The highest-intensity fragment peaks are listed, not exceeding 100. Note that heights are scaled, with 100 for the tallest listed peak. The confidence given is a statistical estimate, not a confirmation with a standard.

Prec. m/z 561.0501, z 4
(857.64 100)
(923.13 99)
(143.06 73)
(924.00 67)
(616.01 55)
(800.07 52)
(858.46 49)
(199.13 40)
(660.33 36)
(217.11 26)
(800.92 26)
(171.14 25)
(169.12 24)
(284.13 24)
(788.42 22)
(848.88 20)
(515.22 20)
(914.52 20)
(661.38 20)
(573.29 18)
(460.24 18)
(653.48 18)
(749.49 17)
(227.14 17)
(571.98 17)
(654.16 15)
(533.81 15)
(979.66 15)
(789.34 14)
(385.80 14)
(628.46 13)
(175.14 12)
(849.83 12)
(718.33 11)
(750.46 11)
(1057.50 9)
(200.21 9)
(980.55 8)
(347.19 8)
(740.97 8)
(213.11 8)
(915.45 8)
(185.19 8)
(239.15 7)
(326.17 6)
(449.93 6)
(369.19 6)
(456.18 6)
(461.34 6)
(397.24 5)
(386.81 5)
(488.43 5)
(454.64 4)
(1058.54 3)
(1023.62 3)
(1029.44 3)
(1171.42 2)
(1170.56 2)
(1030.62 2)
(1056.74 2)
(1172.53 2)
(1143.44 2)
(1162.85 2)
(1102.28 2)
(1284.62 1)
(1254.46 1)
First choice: no peptide assigned
Neutral mass: 2240.171 Da

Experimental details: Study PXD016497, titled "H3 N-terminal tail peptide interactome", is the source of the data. Sample origin: Xenopus laevis. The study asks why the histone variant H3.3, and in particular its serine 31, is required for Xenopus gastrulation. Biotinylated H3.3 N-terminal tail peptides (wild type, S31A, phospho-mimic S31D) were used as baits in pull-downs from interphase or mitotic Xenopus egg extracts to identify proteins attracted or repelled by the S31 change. Sample details: material: egg extract; extract: biotinylated H3.3 N-terminal tail peptide pull-down, streptavidin beads. Digestion: trypsin. Fragmentation: HCD; instrument: Orbitrap Fusion. Fragment masses are of low resolution, good to about 0.5 m/z.